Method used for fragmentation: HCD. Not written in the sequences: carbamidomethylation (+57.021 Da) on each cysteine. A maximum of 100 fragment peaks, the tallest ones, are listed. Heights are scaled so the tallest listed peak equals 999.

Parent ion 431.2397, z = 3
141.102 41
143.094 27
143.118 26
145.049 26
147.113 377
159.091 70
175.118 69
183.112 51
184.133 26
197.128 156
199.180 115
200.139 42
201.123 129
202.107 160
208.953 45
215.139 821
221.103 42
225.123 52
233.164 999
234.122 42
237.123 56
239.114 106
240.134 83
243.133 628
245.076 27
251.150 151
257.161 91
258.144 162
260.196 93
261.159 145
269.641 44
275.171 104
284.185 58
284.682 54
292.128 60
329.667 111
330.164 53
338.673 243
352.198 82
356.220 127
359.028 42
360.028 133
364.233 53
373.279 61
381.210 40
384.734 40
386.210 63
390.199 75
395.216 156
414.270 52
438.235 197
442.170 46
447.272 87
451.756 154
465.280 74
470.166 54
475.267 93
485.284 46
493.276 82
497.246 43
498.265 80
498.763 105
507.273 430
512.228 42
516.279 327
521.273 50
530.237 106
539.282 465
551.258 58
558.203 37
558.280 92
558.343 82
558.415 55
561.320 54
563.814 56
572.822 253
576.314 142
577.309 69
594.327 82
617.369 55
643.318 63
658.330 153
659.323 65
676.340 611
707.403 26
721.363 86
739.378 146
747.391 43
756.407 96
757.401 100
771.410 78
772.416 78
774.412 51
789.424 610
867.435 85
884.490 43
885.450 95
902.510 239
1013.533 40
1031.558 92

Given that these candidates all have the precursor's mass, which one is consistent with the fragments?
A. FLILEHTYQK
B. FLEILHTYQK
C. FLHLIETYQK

Answer: B
Match counts for b and y ions: 10 for A, 15 for B and 8 for C.

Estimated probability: 99%
Fragment matches: {"y1": 147.113, "int LE-CO": 215.139, "int HT-H2O": 221.103, "int LE-H2O": 225.123, "a2": 233.164, "int HT": 239.114, "int LE": 243.133, "int LH": 251.150, "y2-H2O": 257.161, "y2-NH3": 258.144, "b2": 261.159, "y2": 275.171, "int YQ": 292.128, "y5-H2O++": 329.667, "y5-NH3++": 330.164, "y5++": 338.673, "int LHT": 352.198, "int LEI": 356.220, "int ILH": 364.233, "y6-H2O++": 386.210, "b3": 390.199, "y6++": 395.216, "y3": 438.235, "y7++": 451.756, "int ILHT": 465.280, "int EILH": 493.276, "y8-H2O++": 507.273, "y8++": 516.279, "y4-H2O": 521.273, "int HTYQ": 530.237, "y4": 539.282, "y9-H2O++": 563.814, "y9++": 572.822, "y5-H2O": 658.330, "y5": 676.340, "y6-H2O": 771.410, "y6-H2O iso1": 772.416, "y6": 789.424, "y7-H2O": 884.490, "y7": 902.510, "y8-H2O": 1013.533, "y8": 1031.558}